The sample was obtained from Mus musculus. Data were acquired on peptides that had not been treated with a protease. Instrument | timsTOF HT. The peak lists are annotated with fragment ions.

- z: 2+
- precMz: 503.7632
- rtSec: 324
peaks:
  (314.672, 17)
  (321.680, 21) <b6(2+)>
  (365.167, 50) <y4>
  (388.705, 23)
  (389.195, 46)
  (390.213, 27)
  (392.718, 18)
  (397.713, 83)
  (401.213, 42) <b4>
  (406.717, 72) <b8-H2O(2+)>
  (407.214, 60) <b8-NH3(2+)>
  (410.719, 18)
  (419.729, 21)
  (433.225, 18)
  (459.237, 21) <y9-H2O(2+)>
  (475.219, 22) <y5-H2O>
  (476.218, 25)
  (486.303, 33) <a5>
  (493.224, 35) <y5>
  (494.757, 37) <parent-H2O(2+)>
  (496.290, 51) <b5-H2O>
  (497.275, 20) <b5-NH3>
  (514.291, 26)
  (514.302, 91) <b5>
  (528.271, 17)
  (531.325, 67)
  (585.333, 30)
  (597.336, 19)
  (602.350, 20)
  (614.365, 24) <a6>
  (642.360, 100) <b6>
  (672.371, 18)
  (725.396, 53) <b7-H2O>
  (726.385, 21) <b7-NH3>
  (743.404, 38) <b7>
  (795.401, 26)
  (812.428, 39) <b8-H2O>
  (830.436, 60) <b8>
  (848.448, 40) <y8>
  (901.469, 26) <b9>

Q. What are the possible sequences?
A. ASKNLQTSAS, probability 0.99